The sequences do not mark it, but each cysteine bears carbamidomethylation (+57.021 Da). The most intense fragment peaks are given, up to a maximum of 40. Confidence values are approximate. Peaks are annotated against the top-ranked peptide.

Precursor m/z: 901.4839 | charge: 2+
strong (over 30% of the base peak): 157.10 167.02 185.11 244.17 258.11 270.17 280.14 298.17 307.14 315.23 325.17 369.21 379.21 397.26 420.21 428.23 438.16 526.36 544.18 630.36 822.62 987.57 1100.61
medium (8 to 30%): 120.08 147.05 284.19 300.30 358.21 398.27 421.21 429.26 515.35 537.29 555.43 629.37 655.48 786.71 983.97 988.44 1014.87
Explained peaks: 147.05 [y(1) +K], 244.17 [y(2) +P], 315.23 [y(3) +A], 428.23 [y(4) +I], 515.35 [y(5) +S], 630.36 [y(6) +D], 987.57 [y(9) +DEI], 1100.61 [y(10) +I], 822.62 [y(15) 2+], 555.43 [b(6)], 325.17 [b(4)-H2O], 438.16 [b(5)-H2O], 537.29 [b(6)-H2O], 120.08 [imm(F)], 988.44 [y(9) isotope]
Candidates:
1) SAPSIVFIDEIDSIAPK (confidence 99%)
PTMs: none | Chemical formula: C82H132N18O27 | Precursor error: +1.3 ppm | Matched intensity: 42% | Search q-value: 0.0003 | Neutral mass: 1800.953 Da

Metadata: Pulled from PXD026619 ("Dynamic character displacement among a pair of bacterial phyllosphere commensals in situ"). Species listed for the study: Rhizobium sp. Leaf68 and Sphingomonas sp. Leaf257. The sample was digested using trypsin. MS instrument: Orbitrap Fusion | fragmentation: HCD. MS2 resolution: low (0.5 m/z tolerance).